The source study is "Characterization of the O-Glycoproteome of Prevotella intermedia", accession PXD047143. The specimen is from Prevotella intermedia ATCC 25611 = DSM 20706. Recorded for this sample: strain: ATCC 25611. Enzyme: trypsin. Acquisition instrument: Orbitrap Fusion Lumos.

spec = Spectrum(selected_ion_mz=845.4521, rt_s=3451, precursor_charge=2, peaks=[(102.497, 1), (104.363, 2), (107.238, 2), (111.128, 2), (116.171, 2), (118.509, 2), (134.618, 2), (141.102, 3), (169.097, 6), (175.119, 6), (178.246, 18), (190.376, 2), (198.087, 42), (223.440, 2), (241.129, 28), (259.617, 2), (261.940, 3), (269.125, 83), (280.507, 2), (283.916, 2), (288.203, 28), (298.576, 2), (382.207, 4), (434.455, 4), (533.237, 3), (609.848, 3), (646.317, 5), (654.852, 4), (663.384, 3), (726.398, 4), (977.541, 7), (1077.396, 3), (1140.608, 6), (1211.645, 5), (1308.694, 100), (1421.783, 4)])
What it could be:
1. [Delta:H(2)C(2)]-NGAIPAYSNLIFDLR, 85%
2. another sequence or form, 15%
Monoisotopic mass: 1688.8886 Da; Mass error: +0.6 ppm; Explained intensity: 85%; Residues the ladder does not order: N1-G2, A6-Y7, S8-L10, F12-D13
Peak labels: 1308.694 y11+; 269.125 b3+; 198.087 b2+; 288.203 y2+; 241.129 a3+; 977.541 y8+; 1140.608 b11+; 169.097 internal PA; 175.119 y1+; 646.317 internal PAYSNL; 1211.645 y10+; 382.207 b4+; 654.852 y11++; 1421.783 y12+; 663.384 y5+; 533.237 internal PAYSN; 141.102 internal PA-CO